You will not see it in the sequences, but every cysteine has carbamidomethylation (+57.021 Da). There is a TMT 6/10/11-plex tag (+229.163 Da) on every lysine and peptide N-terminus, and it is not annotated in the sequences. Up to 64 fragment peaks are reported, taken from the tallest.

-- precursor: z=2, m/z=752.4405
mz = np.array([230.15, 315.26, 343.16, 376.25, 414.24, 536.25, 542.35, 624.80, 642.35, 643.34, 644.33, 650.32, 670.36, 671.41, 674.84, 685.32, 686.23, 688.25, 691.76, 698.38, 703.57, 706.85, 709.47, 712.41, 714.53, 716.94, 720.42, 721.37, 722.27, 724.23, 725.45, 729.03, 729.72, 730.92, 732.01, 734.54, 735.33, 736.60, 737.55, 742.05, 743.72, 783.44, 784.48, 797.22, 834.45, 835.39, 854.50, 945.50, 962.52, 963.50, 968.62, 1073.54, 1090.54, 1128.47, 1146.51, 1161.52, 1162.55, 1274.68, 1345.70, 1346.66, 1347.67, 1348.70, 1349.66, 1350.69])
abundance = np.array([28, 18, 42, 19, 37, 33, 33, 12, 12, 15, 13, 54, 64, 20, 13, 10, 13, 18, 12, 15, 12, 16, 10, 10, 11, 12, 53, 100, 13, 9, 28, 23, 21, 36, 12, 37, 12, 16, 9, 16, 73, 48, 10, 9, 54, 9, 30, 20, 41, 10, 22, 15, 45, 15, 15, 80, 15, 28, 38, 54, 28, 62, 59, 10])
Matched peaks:
y1 +K: 376.25
y2 +C: 536.25
y3 +N: 650.32
y4 +A: 721.37
y5 +I: 834.45
y6 +Q: 962.52
y7 +Q: 1090.54
y8 +A: 1161.52
b1 +L: 343.16
b2 +A: 414.24
b3 +Q: 542.35
b4 +Q: 670.36
b5 +I: 783.44
b6 +A: 854.50
b7 +N: 968.62
b8 +C: 1128.47
y6-NH3: 945.50
y7-NH3: 1073.54
a1: 315.26
a4: 642.35
precursor-H2O 2+: 743.72
b4 M+1: 671.41
y4 M+1: 722.27
b5 M+1: 784.48
y5 M+1: 835.39
y6 M+1: 963.50
y8 M+1: 1162.55
Rank 1: LAQQIANCK
Est. probability: 99%
Formula: C59[13C]8H116N16[15N]2O18S
Explained intensity: 54%
Cleavages seen: 8 of 8
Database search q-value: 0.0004
Protein: E3 ubiquitin-protein ligase Midline-1 (Mid1, O70583)
Order taken from the database: none

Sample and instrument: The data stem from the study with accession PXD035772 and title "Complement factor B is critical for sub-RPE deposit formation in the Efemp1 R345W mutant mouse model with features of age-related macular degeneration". Organism of origin: Mus musculus. The protein sample was treated with trypsin for digestion. Peptides were fragmented with CID and the spectra were recorded on Orbitrap Fusion Lumos. Fragment tolerance: 0.5 m/z.